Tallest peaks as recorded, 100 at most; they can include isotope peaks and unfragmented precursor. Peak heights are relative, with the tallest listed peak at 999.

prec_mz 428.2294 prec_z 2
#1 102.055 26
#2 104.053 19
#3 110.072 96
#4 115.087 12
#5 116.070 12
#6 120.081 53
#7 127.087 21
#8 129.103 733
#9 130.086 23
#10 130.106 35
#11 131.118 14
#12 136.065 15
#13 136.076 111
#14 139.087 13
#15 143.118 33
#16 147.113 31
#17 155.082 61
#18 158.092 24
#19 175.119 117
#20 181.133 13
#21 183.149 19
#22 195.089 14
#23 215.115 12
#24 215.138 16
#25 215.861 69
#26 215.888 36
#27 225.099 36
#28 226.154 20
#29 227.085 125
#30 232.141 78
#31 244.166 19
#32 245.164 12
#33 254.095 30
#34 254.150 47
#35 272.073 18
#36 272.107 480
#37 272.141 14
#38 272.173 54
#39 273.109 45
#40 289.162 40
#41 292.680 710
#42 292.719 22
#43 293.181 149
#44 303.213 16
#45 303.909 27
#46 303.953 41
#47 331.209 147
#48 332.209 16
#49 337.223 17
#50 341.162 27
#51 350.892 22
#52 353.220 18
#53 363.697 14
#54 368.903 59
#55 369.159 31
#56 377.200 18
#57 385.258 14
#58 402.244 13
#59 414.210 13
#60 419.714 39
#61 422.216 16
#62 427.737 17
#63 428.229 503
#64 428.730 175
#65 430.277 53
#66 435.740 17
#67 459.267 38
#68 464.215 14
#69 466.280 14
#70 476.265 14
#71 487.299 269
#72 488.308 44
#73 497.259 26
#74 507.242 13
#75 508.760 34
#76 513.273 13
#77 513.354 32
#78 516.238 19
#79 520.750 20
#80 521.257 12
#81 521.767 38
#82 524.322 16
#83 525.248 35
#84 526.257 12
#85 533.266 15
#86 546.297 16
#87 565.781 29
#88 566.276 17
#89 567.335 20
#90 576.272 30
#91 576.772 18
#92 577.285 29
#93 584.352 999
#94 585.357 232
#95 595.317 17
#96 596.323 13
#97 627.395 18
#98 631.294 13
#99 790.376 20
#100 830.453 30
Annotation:
175.119,y1+
232.141,y2+
331.209,y3+
430.277,y4+
487.299,y5+
584.352,y6+
292.680,y6++
272.107,b2+
369.159,b3+
525.248,b5+
158.092,y1-NH3+
215.115,y2-NH3+
254.095,b2-H2O+
507.242,b5-H2O+
341.162,a3+
497.259,a5+
419.714,p-NH3++
428.229,p++
127.087,int. PG-CO
155.082,int. PG
226.154,int. KP
254.150,int. PGV
353.220,int. PGVV
273.109,b2+ isotope
293.181,y6++ isotope
332.209,y3+ isotope
428.730,p++ isotope
585.357,y6+ isotope
Hits:
1. C[+39.9949]KPGVVGR 0.75
Observed mass: 854.444 Da

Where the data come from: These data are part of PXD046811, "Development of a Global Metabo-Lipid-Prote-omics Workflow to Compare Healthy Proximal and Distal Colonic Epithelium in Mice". Sample organism: Mus musculus. Digestion of the proteins employed trypsin. For these measurements the instrument was Q Exactive HF-X and fragmentation was done by HCD.